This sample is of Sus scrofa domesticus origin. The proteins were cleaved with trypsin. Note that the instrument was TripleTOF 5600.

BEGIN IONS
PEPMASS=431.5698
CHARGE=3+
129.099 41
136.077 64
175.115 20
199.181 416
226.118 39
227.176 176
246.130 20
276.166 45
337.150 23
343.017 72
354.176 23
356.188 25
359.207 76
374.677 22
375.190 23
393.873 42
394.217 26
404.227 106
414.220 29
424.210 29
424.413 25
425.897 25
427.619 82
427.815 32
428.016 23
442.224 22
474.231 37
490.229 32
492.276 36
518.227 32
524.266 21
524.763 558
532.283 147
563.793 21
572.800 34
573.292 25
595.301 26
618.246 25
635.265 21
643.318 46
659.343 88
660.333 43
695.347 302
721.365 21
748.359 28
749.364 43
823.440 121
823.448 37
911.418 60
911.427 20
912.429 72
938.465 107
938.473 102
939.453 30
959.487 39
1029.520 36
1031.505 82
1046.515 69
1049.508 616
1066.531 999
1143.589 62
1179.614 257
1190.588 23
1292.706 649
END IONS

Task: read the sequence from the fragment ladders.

The precursor at m/z 431.5698, charge 3+, has a neutral mass of 1291.688 Da.

In the y series, reading runs from the C-terminus and begins at water plus a proton (19.018):
y2 276.166: +257.148 = maybe E + K, or R + T; order not shown
y3 404.227: +128.061 = Q
y4 532.283: +128.056 = Q
y5 695.347: +163.064 = Y
y6 823.440: +128.093 = K
y7 938.465: +115.025 = D
y8 1066.531: +128.066 = Q
y9 1179.614: +113.083 = L/I
The whole peptide (MH+) lies 113.08 above the last y ion, matching L/I

Result: LLQDKYQQ(257.148 Da), incomplete where a mass is shown. Any L could be I.

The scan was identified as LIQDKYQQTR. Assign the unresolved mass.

257.148 Da is TR, whose residues add up to 257.149.
Whole peptide: calculated 1291.688 Da, measured 1291.688.

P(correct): 99%
Assigned peaks: y2 276.166; y3 404.227; y4 532.283; y5 695.347; y6 823.440; y7 938.465; y8 1066.531; y9 1179.614; y9 3+ 393.873; b2 227.176; y8-NH3 1049.508; y8-H2O 2+ 524.763; a2 199.181; p-NH3 3+ 425.897; imm(Y) 136.077